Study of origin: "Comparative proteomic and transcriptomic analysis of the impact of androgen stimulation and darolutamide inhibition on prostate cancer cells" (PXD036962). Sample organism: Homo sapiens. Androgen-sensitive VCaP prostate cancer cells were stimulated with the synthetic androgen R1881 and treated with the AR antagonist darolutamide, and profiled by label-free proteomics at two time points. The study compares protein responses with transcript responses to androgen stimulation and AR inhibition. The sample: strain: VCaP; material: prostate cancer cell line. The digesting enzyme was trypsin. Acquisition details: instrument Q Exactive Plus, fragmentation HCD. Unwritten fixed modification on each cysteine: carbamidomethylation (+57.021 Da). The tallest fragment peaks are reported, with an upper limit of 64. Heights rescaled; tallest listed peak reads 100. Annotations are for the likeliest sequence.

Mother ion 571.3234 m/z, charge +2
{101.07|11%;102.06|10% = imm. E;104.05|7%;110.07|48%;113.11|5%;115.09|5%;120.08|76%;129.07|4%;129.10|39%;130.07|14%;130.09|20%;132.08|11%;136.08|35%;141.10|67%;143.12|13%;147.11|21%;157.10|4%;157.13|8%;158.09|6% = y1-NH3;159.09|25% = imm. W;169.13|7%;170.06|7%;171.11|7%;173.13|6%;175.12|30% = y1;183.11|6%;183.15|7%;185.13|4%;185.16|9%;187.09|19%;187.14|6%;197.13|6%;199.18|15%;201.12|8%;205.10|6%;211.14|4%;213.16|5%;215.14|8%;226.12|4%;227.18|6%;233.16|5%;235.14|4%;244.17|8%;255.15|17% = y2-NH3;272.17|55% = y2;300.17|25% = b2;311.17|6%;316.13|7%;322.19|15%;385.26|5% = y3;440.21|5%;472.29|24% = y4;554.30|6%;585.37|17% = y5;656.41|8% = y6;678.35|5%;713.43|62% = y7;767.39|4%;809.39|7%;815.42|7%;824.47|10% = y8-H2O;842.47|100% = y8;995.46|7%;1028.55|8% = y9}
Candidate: LWEGAISIPR (confident, 99%)
Elemental formula: C53H84N14O14
Calculated monoisotopic mass: 1140.6291 Da
Precursor mass error: +2.7 ppm
Share of listed intensity explained: 39%
Cleavages seen: 9 of 9
Protein: Tripartite motif-containing protein 14 (TRIM14, Q14142)
Location: 431-440
Protein's organism: Homo sapiens
Precursor neutral mass: 1140.632 Da
Order not shown by the fragments: none